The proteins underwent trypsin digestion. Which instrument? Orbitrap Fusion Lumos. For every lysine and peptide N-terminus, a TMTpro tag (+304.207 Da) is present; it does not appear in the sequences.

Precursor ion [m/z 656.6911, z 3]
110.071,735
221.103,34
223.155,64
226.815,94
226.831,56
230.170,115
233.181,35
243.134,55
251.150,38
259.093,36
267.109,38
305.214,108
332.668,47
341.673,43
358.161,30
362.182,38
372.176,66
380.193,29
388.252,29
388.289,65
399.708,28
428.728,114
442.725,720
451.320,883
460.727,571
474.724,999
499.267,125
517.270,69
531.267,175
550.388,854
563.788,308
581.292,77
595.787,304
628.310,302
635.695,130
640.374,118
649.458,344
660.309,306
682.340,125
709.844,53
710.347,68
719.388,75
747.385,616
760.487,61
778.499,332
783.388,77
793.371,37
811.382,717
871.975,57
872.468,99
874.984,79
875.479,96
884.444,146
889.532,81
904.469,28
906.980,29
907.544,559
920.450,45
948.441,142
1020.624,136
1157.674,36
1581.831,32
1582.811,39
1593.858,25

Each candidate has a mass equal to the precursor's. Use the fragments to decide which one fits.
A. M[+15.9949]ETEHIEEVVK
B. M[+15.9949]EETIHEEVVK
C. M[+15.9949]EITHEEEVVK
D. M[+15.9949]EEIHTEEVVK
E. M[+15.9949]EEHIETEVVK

A: M[+15.9949]ETEHIEEVVK. Per candidate, the matched b and y ions number 16 for A, 13 for B, 10 for C, 11 for D and 9 for E.

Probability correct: 99%
Annotation: 474.724 b5^2, 451.320 y1, 550.388 y2, 110.071 H immonium, 811.382 b4, 747.385 b4-CH4SO, 907.544 y5, 649.458 y3, 778.499 y4, 660.309 b8^2, 595.787 b7^2, 531.267 b6^2, 884.444 b5-CH4SO, 948.441 b5, 1020.624 y6, 682.340 b3, 305.214 cleaved tag, 889.532 y5-H2O, 783.388 a4, 581.292 b2, 710.347 b9^2 13C, 372.176 internal-IEE, 223.155 internal-HI-CO, 760.487 y4-H2O, 243.134 internal-IE, 709.844 b9^2, 920.450 a5, 362.182 internal-EHI-H2O, 267.109 internal-EH, 251.150 internal-HI, 793.371 b4-H2O, 1157.674 y7, 259.093 internal-EE, 358.161 internal-EEV, 380.193 internal-EHI